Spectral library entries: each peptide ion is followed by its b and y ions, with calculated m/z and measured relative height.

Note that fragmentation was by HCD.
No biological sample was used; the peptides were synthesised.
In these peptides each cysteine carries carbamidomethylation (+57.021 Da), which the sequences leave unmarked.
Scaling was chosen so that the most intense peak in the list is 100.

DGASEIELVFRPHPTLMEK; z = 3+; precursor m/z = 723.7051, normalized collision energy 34
147.113 / 81% <y1+>
173.056 / 100% <b2+>
244.093 / 54% <b3+>
276.155 / 16% <y2+>
331.125 / 12% <b4+>
407.196 / 20% <y3+>
460.167 / 6% <b5+>
520.280 / 15% <y4+>
554.800 / 7% <y9++>
628.334 / 14% <y10++>
677.869 / 23% <y11++>
718.380 / 39% <y6+>
734.411 / 33% <y12++>
798.932 / 50% <y13++>
855.474 / 48% <y14++>
919.995 / 29% <y15++>
952.492 / 11% <y8+>
963.511 / 44% <y16++>
1027.541 / 7% <y18++>
1255.662 / 8% <y10+>

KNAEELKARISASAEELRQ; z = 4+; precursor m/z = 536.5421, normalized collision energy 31
243.145 / 2% <b2+>
303.178 / 2% <y2+>
314.182 / 1% <b3+>
407.227 / 2% <b7++>
442.745 / 17% <b8++>
486.939 / 14% <y13+++>
524.634 / 19% <y14+++>
567.648 / 4% <y15+++>
572.267 / 13% <b5+>
610.662 / 7% <y16+++>
630.339 / 65% <y11++>
634.341 / 22% <y17+++>
665.857 / 100% <y12++>
666.364 / 69% <b18+++>
672.355 / 49% <y18+++>
674.347 / 1% <y5+>
685.352 / 20% <b6+>
729.905 / 13% <y13++>
786.447 / 5% <y14++>
813.446 / 6% <b7+>
850.968 / 2% <y15++>
884.484 / 2% <b8+>
915.489 / 2% <y16++>

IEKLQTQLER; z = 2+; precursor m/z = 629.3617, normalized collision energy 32
175.119 / 32% <y1+>
243.134 / 17% <b2+>
304.162 / 7% <y2+>
371.229 / 15% <b3+>
417.246 / 8% <y3+>
484.313 / 18% <b4+>
508.298 / 88% <y8++>
545.304 / 11% <y4+>
572.820 / 24% <y9++>
612.372 / 2% <b5+>
646.352 / 42% <y5+>
774.410 / 82% <y6+>
841.478 / 1% <b7+>
887.495 / 100% <y7+>
1015.589 / 37% <y8+>
1144.632 / 7% <y9+>

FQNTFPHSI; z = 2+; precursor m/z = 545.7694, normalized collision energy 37
110.071 / 22% <imm H>
132.102 / 4% <y1+>
219.134 / 8% <y2+>
276.134 / 39% <b2+>
356.193 / 46% <y3+>
390.177 / 3% <b3+>
453.246 / 100% <y4+>
491.225 / 3% <b4+>
600.314 / 9% <y5+>
638.293 / 2% <b5+>
701.362 / 6% <y6+>
815.405 / 12% <y7+>
943.463 / 1% <y8+>

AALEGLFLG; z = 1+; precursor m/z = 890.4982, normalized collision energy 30
143.081 / 5% <b2+>
189.123 / 8% <y2+>
256.166 / 37% <b3+>
336.192 / 13% <y3+>
385.208 / 13% <b4+>
442.230 / 100% <b5+>
555.314 / 92% <b6+>
635.340 / 3% <y6+>
702.382 / 54% <b7+>
815.466 / 9% <b8+>

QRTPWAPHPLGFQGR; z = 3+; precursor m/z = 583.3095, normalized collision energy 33
175.119 / 7% <y1+>
232.140 / 2% <y2+>
285.167 / 1% <b2+>
335.177 / 3% <b5++>
360.199 / 1% <y3+>
370.696 / 9% <b6++>
386.215 / 2% <b3+>
387.716 / 16% <y7++>
419.222 / 10% <b7++>
456.246 / 4% <y8++>
487.751 / 14% <b8++>
504.772 / 4% <y9++>
507.267 / 3% <y4+>
536.278 / 1% <b9++>
540.291 / 2% <y10++>
564.289 / 27% <y5+>
592.820 / 1% <b10++>
621.331 / 2% <b11++>
633.331 / 1% <y11++>
669.347 / 9% <b5+>
677.373 / 16% <y6+>
681.857 / 2% <y12++>
732.381 / 2% <y13++>
740.384 / 61% <b6+>
758.894 / 1% <b13++>
774.426 / 100% <y7+>
837.437 / 4% <b7+>
911.485 / 7% <y8+>
974.495 / 15% <b8+>
1008.537 / 6% <y9+>

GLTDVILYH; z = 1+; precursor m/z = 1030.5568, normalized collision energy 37
156.077 / 100% <y1+>
171.113 / 25% <b2+>
272.160 / 13% <b3+>
319.140 / 41% <y2+>
387.187 / 42% <b4+>
432.224 / 11% <y3+>
486.256 / 42% <b5+>
545.308 / 4% <y4+>
599.340 / 9% <b6+>

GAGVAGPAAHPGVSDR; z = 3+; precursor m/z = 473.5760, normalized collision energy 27
129.066 / 5% <b2+>
175.119 / 4% <y1+>
186.087 / 11% <b3+>
285.156 / 9% <b4+>
315.664 / 2% <y6++>
356.193 / 3% <b5+>
384.193 / 4% <y7++>
419.712 / 2% <y8++>
455.230 / 1% <y9++>
503.757 / 22% <y10++>
532.268 / 48% <y11++>
533.268 / 7% <y5+>
567.786 / 100% <y12++>
617.320 / 3% <y13++>
630.321 / 28% <y6+>
645.831 / 13% <y14++>
767.379 / 8% <y7+>
838.417 / 3% <y8+>
909.454 / 1% <y9+>

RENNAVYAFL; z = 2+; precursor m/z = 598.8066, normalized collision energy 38
132.102 / 12% <y1+>
279.170 / 32% <y2+>
286.151 / 3% <b2+>
293.141 / 17% <b5++>
342.675 / 4% <b6++>
400.194 / 3% <b3+>
514.237 / 22% <b4+>
585.274 / 50% <b5+>
684.342 / 100% <b6+>
847.406 / 58% <b7+>
918.443 / 52% <b8+>
1065.511 / 5% <b9+>